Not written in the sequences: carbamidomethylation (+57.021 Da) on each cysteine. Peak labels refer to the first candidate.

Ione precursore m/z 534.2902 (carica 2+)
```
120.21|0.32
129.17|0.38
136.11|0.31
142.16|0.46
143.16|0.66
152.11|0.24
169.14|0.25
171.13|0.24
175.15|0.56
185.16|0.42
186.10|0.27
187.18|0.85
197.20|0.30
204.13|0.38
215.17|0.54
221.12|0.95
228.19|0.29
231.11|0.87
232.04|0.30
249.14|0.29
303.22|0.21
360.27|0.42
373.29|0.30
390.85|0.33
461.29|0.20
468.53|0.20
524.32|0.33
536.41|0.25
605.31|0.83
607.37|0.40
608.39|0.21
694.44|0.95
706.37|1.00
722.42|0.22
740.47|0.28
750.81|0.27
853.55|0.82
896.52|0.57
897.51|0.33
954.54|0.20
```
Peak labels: 706.37 y8; 231.11 y5++; 187.18 a2; 605.31 y7; 853.55 y9; 215.17 b2; 360.27 y4; 607.37 b6; 129.17 y1-H2O; 204.13 y2; 120.21 Imm-F; 197.20 b2-H2O; 303.22 y3; 608.39 b6 iso1; 954.54 y10; 461.29 y5
Match: LTFTGSTGVGK
Probability: 0.99
Mods: none; Calculated monoisotopic mass: 1066.5659 Da; Precursor error: -0.0 ppm; Cleavages seen: 8 of 10; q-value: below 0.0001; Organism: Mycolicibacterium smegmatis; Precursor neutral mass: 1066.566 Da

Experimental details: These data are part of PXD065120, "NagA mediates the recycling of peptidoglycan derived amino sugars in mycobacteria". The material is from Mycolicibacterium smegmatis. Sample conditions: material: whole cells; medium: Middlebrook 7H9; time: mid-exponential phase (OD600 0.8); genotype: wild type. The digestion used trypsin. The instrument in this experiment was Orbitrap Fusion. Fragment tolerance: 0.5 m/z.